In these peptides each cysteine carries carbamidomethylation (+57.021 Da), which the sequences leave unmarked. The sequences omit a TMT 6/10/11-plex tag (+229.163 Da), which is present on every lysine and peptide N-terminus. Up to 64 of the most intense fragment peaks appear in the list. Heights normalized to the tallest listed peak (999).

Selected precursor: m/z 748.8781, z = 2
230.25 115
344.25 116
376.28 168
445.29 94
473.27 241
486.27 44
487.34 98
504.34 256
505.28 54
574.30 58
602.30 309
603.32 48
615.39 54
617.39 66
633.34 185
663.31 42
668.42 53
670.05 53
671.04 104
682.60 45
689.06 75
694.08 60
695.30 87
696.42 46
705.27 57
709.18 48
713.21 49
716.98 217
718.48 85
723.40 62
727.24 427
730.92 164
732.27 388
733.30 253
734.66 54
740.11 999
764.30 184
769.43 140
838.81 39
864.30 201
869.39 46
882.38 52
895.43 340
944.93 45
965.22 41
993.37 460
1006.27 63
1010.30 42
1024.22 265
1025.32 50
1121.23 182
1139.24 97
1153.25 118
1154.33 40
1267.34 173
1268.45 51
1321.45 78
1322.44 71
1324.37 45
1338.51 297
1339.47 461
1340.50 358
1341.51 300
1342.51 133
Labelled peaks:
mz,ion
344.25,b1
376.28,y1
445.29,a2
473.27,b2
486.27,y2-H2O
487.34,y2-NH3
504.34,y2
505.28,y2 isotope
574.30,a3
602.30,b3
603.32,b3 isotope
615.39,y3-H2O
633.34,y3
705.27,a4
740.11,precursor-H2O 2+
764.30,y4
864.30,b5
895.43,y5
993.37,b6
Sequence: NEEMMEQK (99%)
Modifications: only the fixed ones
Elemental formula: C56[13C]8H107N13[15N]2O21S2
Calculated mass: 1495.7416 Da
Explained intensity: 41%
Bond coverage: 7 of 7
From protein: Guanylate-binding protein 2 (GBP2, P32456)
Residues the ladder does not order: none

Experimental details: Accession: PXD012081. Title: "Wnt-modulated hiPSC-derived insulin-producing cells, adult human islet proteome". Species sampled: Homo sapiens. Recorded for this sample: run type: fraction series; material: hiPSC-derived pancreatic endocrine cells and adult pancreatic islets (mixed in TMT pool); extract: basic pH reversed-phase peptide fraction. Proteolysis was carried out with trypsin. The mass spectrometer used was Orbitrap Fusion, with CID as the fragmentation method. The fragment scans are low resolution (about ±0.5 m/z).